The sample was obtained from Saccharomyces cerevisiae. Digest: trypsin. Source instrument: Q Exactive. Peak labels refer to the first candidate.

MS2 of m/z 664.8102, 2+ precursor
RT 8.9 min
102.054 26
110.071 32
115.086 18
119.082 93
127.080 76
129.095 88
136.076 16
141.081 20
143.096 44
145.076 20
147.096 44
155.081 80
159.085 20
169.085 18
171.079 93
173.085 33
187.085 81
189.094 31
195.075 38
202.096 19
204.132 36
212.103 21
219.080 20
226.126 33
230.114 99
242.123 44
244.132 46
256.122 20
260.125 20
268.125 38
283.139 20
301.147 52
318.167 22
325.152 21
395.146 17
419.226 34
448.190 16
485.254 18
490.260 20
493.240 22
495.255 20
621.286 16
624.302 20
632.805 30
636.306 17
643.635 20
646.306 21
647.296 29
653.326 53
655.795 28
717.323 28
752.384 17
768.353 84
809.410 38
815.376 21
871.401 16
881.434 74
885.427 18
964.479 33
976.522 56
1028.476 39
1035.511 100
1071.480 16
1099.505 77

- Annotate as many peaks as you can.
  204.132 = y2 +GK, 419.226 = y4 +TN, 490.260 = y5 +A, 653.326 = y6 +Y, 768.353 = y7 +D, 881.434 = y8 +I, 1028.476 = y9 +M(ox), 1099.505 = y10 +A, 230.114 = b2 +TQ, 301.147 = b3 +A, 448.190 = b4 +M(ox), 636.306 = y6-NH3, 318.167 = y6-H2O++, 964.479 = y9-CH4SO, 1035.511 = y10-CH4SO, 212.103 = b2-H2O, 283.139 = b3-H2O, 655.795 = prec-H2O++, 136.076 = immonium Y

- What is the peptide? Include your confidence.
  {"TQAM(ox)IDYATNGK": "99%"}

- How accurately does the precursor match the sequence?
  We calculate m/z 664.8112, so the error is -1.5 ppm.

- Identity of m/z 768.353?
  That's y7 at m/z 768.353, in other words the last 7 residues (DYATNGK), charge 1+.

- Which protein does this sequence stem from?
  NADP-specific glutamate dehydrogenase 1 (GDH1, P07262), residues 201 to 212 (other genes whose proteins hold it: 1).